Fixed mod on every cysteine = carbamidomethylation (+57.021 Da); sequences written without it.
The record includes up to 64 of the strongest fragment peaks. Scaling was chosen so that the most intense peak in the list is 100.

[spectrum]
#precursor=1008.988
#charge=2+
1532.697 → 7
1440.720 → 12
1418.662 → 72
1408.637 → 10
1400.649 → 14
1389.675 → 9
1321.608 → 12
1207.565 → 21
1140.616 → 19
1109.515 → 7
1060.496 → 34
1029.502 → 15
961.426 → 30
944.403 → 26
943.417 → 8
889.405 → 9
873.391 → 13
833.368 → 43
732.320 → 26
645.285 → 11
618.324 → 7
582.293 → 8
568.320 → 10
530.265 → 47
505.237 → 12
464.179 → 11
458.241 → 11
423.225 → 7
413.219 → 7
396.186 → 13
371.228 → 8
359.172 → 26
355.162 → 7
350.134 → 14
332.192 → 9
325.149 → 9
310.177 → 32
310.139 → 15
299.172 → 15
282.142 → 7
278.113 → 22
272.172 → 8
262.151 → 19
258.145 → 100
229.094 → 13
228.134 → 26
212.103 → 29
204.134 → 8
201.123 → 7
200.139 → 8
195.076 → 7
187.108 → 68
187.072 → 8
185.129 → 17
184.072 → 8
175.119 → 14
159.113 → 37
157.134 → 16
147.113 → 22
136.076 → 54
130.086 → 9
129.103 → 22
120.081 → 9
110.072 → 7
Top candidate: SVALNNPNFVQTSDGYYK
Assignment confidence: 99%
Mods: none; Molecular formula: C90H133N23O30; Explained intensity: 73%; Bond coverage: 15 of 17; Precursor neutral mass: 2015.961 Da; Residues the ladder does not order: S1-V2, G15-Y16
What each peak is:
imm F	120.081
y1-H2O	129.103
y1-NH3	130.086
imm Y	136.076
y1	147.113
int AL-CO	157.134
a2	159.113
int AL	185.129
b2	187.108
int LN-CO	200.139
int NP	212.103
int LN	228.134
int NN	229.094
b3	258.145
int ALN	299.172
y2	310.177
int PNF	359.172
b4	371.228
int PNFV	458.241
y4	530.265
b6-NH3	582.293
y5	645.285
y6	732.320
y7	833.368
y8-H2O	943.417
y8-NH3	944.403
y8	961.426
y9	1060.496
y10	1207.565
y11	1321.608
y12-H2O	1400.649
y12	1418.662
y13	1532.697

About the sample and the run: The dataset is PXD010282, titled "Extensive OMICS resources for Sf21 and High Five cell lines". Species in the dataset: Spodoptera frugiperda and Trichoplusia ni. Conditions of this sample: strain: Sf21; material: cells; extract: tryptic peptides, high pH reversed-phase prefractionated; method: MaxQuant Andromeda peak list, HCD FTMS. Protease: trypsin. Note that fragments of known charge are reported as if singly charged.